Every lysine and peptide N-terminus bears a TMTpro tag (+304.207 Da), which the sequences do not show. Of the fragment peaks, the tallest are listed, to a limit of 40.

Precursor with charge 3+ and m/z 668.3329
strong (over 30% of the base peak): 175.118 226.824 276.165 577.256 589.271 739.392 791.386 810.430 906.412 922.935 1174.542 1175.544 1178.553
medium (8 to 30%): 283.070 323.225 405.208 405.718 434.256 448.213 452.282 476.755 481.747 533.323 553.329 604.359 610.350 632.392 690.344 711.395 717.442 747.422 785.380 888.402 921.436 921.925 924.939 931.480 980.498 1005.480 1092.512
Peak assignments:
  175.118 y1
  448.213 y4
  452.282 b1
  553.329 b2
  577.256 y5
  610.350 b3
  690.344 y6
  711.395 a4
  739.392 b4
  791.386 y7
  810.430 b5
  888.402 y8-18
  906.412 y8
  980.498 b7-18
  1005.480 y9
  1092.512 y10
  1175.544 y11-18
Sequences that fit:
* FTGEATSVDTIESGER, confident
Elemental formula: C78[13C]7H136N20[15N]2O33 | Monoisotopic mass: 2001.9816 Da | Precursor error: -2.3 ppm | Share of listed intensity explained: 51% | Observed mass: 2001.977 Da | Residues whose order the peaks leave open: S13-E15

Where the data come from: The sample is from Bdellovibrio bacteriovorus HD100. Recorded for this sample: strain: HD100 and K-12 MG1655; material: cell pellet; genotype: wild type; medium: Ca/HEPES buffer. The protease used was trypsin. The data come from Orbitrap Fusion Lumos.